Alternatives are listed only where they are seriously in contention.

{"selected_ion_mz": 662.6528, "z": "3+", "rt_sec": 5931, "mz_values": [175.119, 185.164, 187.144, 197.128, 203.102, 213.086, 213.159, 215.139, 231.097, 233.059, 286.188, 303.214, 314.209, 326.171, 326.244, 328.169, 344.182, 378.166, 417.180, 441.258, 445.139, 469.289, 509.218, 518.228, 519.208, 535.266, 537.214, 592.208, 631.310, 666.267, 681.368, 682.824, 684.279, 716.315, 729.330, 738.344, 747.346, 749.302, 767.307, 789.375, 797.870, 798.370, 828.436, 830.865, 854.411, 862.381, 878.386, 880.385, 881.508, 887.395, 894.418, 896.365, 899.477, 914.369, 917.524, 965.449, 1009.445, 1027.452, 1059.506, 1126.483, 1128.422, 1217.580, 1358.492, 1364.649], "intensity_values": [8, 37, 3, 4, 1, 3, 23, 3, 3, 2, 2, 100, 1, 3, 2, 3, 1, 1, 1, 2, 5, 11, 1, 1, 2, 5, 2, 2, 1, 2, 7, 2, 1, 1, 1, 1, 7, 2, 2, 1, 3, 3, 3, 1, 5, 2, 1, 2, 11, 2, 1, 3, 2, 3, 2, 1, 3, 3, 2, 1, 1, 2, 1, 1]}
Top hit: IVLRSDSSSC[Carbamidomethyl]LDSSQFGK
Assignment confidence: low
Neutral mass: 1984.937 Da
Ion assignments:
185.164	a2
213.159	b2
326.244	b3
830.865	y15 2+
878.386	y16-H2O 2+
887.395	y16 2+

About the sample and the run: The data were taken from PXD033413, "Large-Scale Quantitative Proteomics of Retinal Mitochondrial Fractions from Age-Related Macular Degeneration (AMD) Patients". The sample was taken from Homo sapiens. Sample conditions: material: retinal pigment epithelium, organelle-enriched fraction; clinical group: no AMD (Minnesota Grading System stage 1). Protein cleavage by trypsin. Spectra were acquired on Orbitrap Fusion Lumos.